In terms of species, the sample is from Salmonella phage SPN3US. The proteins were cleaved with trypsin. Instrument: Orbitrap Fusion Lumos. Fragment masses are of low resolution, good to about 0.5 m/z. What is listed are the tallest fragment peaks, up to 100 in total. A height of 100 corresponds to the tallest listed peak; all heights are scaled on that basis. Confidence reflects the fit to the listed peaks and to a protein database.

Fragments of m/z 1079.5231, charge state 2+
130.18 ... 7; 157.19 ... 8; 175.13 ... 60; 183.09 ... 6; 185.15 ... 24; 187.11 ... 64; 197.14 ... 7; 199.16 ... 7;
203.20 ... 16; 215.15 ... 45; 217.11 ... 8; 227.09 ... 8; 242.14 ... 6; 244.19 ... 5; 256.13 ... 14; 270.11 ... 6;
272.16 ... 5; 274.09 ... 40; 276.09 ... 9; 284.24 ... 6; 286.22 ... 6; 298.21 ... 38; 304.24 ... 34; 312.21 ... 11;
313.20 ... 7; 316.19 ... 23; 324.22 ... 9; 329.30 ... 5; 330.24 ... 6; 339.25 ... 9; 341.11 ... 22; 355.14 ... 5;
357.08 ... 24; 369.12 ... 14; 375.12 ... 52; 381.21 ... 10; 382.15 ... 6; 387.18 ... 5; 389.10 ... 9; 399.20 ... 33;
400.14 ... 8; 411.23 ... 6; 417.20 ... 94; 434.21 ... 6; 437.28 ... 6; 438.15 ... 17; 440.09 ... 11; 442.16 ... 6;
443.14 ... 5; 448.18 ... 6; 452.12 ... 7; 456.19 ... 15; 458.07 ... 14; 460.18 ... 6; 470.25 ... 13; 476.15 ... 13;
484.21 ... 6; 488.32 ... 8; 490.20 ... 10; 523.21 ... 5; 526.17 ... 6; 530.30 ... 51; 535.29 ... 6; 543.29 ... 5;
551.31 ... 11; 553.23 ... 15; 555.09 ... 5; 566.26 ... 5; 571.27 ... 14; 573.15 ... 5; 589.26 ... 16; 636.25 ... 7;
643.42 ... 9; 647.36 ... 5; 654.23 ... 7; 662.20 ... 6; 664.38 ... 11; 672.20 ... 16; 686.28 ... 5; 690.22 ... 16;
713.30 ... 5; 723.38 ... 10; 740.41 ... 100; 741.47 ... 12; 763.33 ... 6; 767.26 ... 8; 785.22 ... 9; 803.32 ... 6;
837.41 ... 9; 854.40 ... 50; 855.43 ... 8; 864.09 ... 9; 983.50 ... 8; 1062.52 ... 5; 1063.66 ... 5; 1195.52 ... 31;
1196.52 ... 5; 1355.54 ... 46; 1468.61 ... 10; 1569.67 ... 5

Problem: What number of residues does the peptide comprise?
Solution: It contains 19 residues.

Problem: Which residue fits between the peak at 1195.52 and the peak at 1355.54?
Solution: Measured gap 160.02 versus residue mass 160.03: a match to cysteine (C) with carbamidomethylation.

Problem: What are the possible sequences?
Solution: DVTTGDTLC[Carbamidomethyl]DPENPIILER, probability 0.99

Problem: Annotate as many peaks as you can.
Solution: {"y1": 175.13, "a2": 187.11, "b2-18": 197.14, "b2": 215.15, "y2-18": 286.22, "b3-18": 298.21, "y2": 304.24, "b3": 316.19, "a4": 389.10, "b4-18": 399.20, "y3 or b4": 417.20, "b5-18": 456.19, "y4": 530.30, "b6-18": 571.27, "b6": 589.26, "y5": 643.42, "a7": 662.20, "b7-18": 672.20, "b7": 690.22, "y6-17": 723.38, "y6": 740.41, "y6 13C": 741.47, "b8-18 or y13^2+": 785.22, "b8": 803.32, "y7-17": 837.41, "y7": 854.40, "y7 13C": 855.43, "y8": 983.50, "y9-18": 1062.52, "y10": 1195.52, "y10 13C": 1196.52, "y11": 1355.54, "y12": 1468.61}

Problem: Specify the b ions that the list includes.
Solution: b2, b3, b6, b7 and b8.

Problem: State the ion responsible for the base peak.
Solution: The signal at m/z 740.41 is annotated y6: the last 6 residues (PIILER), charge 1+.

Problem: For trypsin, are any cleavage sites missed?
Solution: None present.